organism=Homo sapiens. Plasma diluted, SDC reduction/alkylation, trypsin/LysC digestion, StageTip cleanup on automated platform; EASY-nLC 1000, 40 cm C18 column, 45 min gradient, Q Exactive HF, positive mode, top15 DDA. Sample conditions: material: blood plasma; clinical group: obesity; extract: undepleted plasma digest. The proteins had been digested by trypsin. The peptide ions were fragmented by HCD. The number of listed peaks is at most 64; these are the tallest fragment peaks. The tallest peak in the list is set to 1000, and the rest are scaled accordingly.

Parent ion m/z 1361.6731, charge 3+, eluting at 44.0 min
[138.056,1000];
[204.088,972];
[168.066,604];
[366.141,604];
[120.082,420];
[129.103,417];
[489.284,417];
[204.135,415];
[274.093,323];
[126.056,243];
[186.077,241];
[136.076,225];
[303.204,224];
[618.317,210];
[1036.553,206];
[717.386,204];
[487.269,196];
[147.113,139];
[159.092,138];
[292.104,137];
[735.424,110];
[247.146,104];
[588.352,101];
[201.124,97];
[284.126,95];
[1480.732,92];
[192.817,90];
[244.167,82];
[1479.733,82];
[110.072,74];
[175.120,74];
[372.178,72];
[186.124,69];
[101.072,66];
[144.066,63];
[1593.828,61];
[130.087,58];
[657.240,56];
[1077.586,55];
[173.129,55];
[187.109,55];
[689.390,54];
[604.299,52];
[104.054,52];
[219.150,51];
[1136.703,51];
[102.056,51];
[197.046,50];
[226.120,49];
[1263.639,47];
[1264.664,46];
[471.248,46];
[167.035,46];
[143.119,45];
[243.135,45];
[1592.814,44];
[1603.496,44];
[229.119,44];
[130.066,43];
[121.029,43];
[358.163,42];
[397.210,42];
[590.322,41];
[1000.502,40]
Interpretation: FVIEEVPGELM[Oxidation]QEDLATDDVMLLDTWDQVFVWVGK
P(correct): 55%
Competing matches: FVIEEVPGELMQEDLATDDVM[Oxidation]LLDTWDQVFVWVGK (prob. 35%)
Protein: Gelsolin (GSN, P06396); Protein positions: 679-713; Protein's organism: Homo sapiens; Observed mass: 4081.997 Da
Fragment matches (best match): 101.072 imm. Q; 102.056 imm. E; 104.054 imm. M; 120.082 imm. F; 129.103 y1-H2O+; 130.087 y1-NH3+; 147.113 y1+; 159.092 imm. W; 186.124 y2-H2O+; 187.109 y2-NH3+; 204.135 y2+; 219.150 a2+; 247.146 b2+; 284.126 int PGE; 303.204 y3+; 358.163 int EEV; 372.178 int IEE; 397.210 int PGEL; 471.248 int VIEE; 489.284 y4+; 588.352 y5+; 590.322 a5+; 618.317 b5+; 689.390 a6+; 717.386 b6+; 735.424 y6+; 1000.502 b9+; 1077.586 y9+; 1479.733 y12+; 1480.732 y12+ isotope; 1592.814 y13+; 1593.828 y13+ isotope